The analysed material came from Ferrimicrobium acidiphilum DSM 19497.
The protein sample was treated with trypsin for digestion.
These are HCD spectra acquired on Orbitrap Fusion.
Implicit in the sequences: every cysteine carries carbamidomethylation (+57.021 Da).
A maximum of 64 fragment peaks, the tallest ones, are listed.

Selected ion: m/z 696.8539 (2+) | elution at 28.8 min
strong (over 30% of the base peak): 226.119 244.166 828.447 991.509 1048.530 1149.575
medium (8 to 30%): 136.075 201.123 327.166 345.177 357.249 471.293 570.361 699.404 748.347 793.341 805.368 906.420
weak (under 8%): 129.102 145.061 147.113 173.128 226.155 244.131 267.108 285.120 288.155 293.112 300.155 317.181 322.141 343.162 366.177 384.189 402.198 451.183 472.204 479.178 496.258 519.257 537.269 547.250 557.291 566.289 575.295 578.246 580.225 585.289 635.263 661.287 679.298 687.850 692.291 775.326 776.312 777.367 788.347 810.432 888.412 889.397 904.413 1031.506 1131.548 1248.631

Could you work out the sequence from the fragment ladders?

Precursor neutral mass is 1391.693 Da (m/z 696.8539, charge state 2+).

y ions read from the C-terminal end; the starting point is water plus a proton (19.018):
y1 147.113: +128.095 = K
y2 244.166: +97.053 = P
y3 357.249: +113.083 = L/I
y4 471.293: +114.044 = N
y5 570.361: +99.068 = V
y6 699.404: +129.043 = E
y7 828.447: +129.043 = E
y8 991.509: +163.062 = Y
y9 1048.530: +57.021 = G
y10 1149.575: +101.045 = T
Gap between the last y ion and the whole peptide (MH+): 243.13 = a mass that would fit D + K, or R + S

We read the b series from the N-terminus, starting from a proton (1.007):
b2 145.061: +144.054 = a mass that would fit G + S
b3 244.131: +99.070 = V
b4 345.177: +101.046 = T
b5 402.198: +57.021 = G

These steps get as far as (144.054 Da)VTGYEEVNLPK, leaving the gaps open. Mass does not tell L from I, so L stands for either.

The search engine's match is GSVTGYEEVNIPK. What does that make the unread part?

144.054: GS, 144.053 by calculation
Its calculated mass is 1391.693 Da, and the precursor gives 1391.693.

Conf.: 0.99
Peak labels:
129.10: y1-H2O
136.08: imm. Y
145.06: b2
147.11: y1
173.13: internal VT-CO
201.12: internal VT
226.12: b3-H2O
226.16: y2-H2O
244.13: b3
244.17: y2
288.16: internal SVT
293.11: internal YE
317.18: a4
322.14: internal TGY
327.17: b4-H2O
343.16: internal EVN
345.18: b4
357.25: y3
384.19: b5-H2O
402.20: b5
451.18: internal TGYE
471.29: y4
472.20: internal EEVN
479.18: internal GYEE
496.26: y8++
547.25: b6-H2O
566.29: y10-H2O++
570.36: y5
575.30: y10++
687.85: precursor-H2O++
699.40: y6
810.43: y7-H2O
828.45: y7
904.41: b9-H2O
991.51: y8
1031.51: y9-NH3
1048.53: y9
1149.58: y10